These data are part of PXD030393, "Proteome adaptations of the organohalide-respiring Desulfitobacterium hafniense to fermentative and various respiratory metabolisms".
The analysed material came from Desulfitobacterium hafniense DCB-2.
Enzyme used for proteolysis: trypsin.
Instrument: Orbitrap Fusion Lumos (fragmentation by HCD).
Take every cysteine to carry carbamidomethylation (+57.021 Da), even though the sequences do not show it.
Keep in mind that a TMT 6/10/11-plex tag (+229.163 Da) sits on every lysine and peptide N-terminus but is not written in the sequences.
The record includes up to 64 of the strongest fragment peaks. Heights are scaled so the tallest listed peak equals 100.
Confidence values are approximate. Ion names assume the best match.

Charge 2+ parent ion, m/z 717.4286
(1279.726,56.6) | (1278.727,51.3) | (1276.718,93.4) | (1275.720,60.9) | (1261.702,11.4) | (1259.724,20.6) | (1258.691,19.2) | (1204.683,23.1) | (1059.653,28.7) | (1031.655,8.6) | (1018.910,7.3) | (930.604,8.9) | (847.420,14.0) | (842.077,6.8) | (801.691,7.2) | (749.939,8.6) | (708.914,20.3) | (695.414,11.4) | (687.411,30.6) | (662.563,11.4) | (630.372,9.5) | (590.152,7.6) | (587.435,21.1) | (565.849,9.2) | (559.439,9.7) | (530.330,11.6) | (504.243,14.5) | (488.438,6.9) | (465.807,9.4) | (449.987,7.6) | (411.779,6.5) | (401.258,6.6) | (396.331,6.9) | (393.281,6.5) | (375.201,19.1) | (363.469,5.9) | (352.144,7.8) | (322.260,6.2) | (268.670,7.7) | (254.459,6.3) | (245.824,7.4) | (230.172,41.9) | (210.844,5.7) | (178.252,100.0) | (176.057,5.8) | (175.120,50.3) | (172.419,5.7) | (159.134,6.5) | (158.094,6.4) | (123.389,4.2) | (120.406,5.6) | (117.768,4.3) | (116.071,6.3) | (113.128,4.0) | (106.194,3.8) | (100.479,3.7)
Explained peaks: 158.09 -> y1-NH3; 175.12 -> y1; 230.17 -> whole tag; 375.20 -> y3; 465.81 -> b4++; 504.24 -> y4; 530.33 -> b5++; 559.44 -> a1; 565.85 -> b6++; 587.44 -> b1; 630.37 -> b7++; 708.91 -> precursor-NH3++; 847.42 -> y7; 930.60 -> b4; 1031.66 -> a5; 1059.65 -> b5; 1259.72 -> b7
ID: KITEEAER
Posterior probability: 0.90
Precursor mass error: +9.4 ppm; Explained intensity: 32%; Backbone bonds with an ion: 5 of 7; From protein: Ribonuclease, Rne/Rng family (Dhaf_4339, B8FUS4); Location: 142-149; Taxon: Desulfitobacterium hafniense; Order not shown by the fragments: I2-E4